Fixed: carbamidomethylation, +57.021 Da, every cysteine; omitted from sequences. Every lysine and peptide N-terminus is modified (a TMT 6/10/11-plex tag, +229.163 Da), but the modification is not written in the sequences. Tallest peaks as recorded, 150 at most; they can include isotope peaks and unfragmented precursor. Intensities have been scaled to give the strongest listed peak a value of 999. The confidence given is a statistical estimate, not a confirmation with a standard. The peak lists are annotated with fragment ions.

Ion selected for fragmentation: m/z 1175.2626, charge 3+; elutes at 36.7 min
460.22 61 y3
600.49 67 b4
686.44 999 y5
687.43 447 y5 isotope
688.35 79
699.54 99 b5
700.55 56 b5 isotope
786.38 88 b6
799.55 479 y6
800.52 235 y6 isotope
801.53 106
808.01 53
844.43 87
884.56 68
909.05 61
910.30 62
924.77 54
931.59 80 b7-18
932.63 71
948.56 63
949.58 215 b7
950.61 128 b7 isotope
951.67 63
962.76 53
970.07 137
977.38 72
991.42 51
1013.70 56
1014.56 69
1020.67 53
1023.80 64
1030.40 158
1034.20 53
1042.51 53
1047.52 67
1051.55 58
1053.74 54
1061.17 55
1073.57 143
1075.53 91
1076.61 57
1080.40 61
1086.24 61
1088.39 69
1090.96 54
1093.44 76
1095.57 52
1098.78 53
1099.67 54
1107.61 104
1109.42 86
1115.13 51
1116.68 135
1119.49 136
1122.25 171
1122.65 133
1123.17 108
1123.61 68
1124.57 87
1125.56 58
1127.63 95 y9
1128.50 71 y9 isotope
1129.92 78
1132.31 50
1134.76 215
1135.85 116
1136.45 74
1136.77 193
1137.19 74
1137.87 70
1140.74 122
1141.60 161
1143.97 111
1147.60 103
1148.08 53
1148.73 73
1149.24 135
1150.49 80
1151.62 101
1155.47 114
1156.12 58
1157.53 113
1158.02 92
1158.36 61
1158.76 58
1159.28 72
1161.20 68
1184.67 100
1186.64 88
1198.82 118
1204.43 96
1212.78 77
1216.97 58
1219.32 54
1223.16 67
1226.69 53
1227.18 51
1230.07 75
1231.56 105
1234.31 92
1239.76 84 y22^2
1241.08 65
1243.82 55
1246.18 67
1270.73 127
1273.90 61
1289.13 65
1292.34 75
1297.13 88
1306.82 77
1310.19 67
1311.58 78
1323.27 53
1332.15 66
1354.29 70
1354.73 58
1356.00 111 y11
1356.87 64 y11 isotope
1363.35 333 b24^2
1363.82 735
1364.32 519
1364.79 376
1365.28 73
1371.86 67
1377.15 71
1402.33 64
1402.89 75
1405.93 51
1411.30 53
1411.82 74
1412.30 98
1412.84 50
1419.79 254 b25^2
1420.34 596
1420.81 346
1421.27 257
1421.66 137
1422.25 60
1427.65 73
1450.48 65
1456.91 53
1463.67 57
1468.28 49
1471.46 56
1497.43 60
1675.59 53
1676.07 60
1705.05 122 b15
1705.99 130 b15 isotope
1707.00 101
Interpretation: LSAVVSYPNADSATVSYDVDLDNVLPEWVR
Certainty: 0.90
Monoisotopic mass: 3522.7721 Da | Matched intensity: 25% | Bonds covered: 11 of 29

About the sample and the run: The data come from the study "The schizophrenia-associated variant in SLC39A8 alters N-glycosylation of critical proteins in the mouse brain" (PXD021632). Sample details: organism: Mus musculus; material: cerebral cortex; time: adult; extract: N-glycopeptides (HILIC and multi-lectin enrichment, PNGase F deglycosylated); fraction: 12. The proteins had been digested by trypsin. Mass spectrometer: Orbitrap Fusion Lumos. Fragmentation method: CID. Fragment masses are of low resolution, good to about 0.5 m/z.